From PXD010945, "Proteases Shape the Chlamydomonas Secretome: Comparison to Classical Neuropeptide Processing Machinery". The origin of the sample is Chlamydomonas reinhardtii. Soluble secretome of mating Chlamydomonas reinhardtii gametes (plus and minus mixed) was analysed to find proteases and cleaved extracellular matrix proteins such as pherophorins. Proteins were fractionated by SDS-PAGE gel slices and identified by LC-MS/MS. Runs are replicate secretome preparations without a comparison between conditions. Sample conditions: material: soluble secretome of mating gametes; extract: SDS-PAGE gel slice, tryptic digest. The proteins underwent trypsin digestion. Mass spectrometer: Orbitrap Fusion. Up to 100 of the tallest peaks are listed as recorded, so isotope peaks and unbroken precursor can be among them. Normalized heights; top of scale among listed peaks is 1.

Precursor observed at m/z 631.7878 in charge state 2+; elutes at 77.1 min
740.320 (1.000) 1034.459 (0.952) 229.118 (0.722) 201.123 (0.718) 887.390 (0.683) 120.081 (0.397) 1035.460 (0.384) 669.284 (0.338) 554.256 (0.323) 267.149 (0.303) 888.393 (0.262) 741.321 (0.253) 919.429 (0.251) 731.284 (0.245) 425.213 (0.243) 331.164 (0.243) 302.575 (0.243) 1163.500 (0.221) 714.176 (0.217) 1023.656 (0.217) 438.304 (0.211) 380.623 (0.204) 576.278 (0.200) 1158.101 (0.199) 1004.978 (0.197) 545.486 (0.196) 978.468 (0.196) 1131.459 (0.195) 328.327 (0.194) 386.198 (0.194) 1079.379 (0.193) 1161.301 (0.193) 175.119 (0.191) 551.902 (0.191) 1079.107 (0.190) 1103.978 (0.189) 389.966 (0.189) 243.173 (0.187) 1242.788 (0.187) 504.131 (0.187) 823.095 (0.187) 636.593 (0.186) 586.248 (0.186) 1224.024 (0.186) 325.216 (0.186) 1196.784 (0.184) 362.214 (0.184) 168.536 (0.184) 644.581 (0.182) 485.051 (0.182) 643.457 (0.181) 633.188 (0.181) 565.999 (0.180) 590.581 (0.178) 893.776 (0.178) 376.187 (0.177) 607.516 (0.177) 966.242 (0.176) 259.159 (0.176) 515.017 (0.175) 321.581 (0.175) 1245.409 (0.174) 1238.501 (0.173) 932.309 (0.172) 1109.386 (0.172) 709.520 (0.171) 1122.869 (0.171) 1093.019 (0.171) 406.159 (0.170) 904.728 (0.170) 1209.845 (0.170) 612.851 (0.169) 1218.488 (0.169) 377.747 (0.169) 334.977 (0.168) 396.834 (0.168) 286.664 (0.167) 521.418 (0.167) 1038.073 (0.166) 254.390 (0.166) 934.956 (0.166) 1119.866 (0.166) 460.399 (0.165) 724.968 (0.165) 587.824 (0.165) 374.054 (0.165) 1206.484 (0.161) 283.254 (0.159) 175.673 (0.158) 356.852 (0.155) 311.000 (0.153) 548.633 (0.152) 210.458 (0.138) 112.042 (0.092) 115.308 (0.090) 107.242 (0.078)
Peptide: VEFFADESYR, probability 99%
Chemical formula: C58H79N13O19
Precursor mass error: -0.4 ppm
Explained intensity: 33%
Cleavages seen: 8 of 9
Species: Chlamydomonas reinhardtii
Precursor neutral mass: 1261.561 Da
Order not fixed by the main ion series: S8-Y9
Ions assigned: 175.12 y1, 425.21 y3, 554.26 y4, 669.28 y5, 740.32 y6, 887.39 y7, 1034.46 y8, 1163.50 y9, 229.12 b2, 376.19 b3, 576.28 b5-H2O, 201.12 a2, 120.08 Imm-F, 741.32 y6 isotope, 888.39 y7 isotope, 1035.46 y8 isotope